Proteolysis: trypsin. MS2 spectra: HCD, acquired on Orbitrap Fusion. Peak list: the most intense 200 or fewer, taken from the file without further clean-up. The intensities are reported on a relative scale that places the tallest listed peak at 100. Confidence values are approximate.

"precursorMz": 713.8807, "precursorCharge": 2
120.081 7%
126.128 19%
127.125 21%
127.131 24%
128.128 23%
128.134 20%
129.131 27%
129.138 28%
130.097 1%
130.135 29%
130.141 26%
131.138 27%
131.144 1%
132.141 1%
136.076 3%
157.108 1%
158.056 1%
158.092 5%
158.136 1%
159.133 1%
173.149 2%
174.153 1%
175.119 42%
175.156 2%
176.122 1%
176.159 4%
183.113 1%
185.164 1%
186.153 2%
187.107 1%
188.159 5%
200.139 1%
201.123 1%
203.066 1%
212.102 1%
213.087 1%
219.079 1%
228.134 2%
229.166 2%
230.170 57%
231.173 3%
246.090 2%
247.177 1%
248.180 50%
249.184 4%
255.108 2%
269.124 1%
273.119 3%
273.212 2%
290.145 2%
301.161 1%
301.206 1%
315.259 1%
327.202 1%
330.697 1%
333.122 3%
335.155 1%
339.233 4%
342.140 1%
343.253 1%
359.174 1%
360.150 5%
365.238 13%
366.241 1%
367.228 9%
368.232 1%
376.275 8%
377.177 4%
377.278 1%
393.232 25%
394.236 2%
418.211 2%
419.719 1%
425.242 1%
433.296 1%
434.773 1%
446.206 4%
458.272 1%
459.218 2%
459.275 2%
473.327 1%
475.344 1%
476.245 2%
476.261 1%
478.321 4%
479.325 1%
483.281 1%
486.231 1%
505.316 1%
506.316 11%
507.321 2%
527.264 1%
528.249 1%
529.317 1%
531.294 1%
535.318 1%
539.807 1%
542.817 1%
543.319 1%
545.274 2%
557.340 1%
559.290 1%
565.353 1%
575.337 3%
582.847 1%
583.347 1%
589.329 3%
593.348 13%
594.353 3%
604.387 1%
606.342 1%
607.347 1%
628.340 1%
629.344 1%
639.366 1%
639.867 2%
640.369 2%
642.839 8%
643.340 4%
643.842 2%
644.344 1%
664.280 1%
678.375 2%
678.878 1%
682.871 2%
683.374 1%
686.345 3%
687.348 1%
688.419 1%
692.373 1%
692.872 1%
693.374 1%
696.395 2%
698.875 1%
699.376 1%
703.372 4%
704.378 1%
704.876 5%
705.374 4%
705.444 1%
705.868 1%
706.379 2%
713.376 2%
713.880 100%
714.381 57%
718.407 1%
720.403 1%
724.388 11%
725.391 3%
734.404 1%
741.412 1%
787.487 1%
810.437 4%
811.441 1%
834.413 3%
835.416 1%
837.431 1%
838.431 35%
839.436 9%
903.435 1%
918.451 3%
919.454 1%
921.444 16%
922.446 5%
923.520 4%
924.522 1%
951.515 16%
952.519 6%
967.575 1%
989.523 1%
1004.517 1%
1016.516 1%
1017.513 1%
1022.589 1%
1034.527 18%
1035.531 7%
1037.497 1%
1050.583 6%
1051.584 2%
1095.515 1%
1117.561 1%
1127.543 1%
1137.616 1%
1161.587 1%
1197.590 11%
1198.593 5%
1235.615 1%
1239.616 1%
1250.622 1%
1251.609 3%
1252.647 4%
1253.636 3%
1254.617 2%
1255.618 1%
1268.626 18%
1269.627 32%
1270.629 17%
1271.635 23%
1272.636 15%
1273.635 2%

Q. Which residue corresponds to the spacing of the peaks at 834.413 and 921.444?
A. Between the peaks lies a gap of 87.031, matching serine (S), for which the residue mass is 87.032.

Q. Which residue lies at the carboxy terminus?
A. Arginine, i.e. R.

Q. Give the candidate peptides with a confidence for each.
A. [TMT6plex]-YISMNLVSDR
Certainty: 0.99
Not ruled out: nothing close

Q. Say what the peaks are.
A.
126.128,reporter ion
127.125,reporter ion
127.131,reporter ion
128.128,reporter ion
128.134,reporter ion
129.131,reporter ion
129.138,reporter ion
130.135,reporter ion
130.141,reporter ion
131.138,reporter ion
131.144,reporter ion
132.141,reporter ion isotope
136.076,Imm-Y
157.108,y1-H2O
158.092,y1-NH3
175.119,y1
176.122,y1 isotope
183.113,internal IS-H2O
187.107,internal VS
200.139,internal NL-CO
201.123,internal IS
203.066,internal SD
219.079,internal SM
228.134,internal NL
230.170,tag ion
231.173,tag ion isotope
246.090,internal MN
273.119,y2-NH3
290.145,y2
327.202,internal NLV
333.122,internal SMN
359.174,internal MNL
360.150,y3-NH3
365.238,a1
366.241,a1 isotope
377.177,y3
393.232,b1
394.236,b1 isotope
446.206,internal ISMN
459.218,y4-NH3
476.245,y4
478.321,a2
479.325,a2 isotope
506.316,b2
507.321,b2 isotope
565.353,a3
575.337,b3-H2O
589.329,y5
593.348,b3
594.353,b3 isotope
686.345,y6-NH3
687.348,y6-NH3 isotope
696.395,a4
703.372,y6
704.378,y6 isotope
704.876,prec-H2O++
705.374,prec-H2O++ isotope
713.880,prec++
714.381,prec++ isotope
724.388,b4
725.391,b4 isotope
810.437,a5
811.441,a5 isotope
834.413,y7
835.416,y7 isotope
838.431,b5
839.436,b5 isotope
903.435,y8-H2O
921.444,y8
922.446,y8 isotope
923.520,a6
924.522,a6 isotope
951.515,b6
952.519,b6 isotope
1016.516,y9-H2O
1017.513,y9-H2O isotope
1022.589,a7
1034.527,y9
1035.531,y9 isotope
1050.583,b7
1051.584,b7 isotope
1137.616,b8
1235.615,b9-NH3
1252.647,b9

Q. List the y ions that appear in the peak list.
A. y1, y2, y3, y4, y5, y6, y7, y8 and y9.

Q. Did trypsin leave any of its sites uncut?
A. Zero missed sites.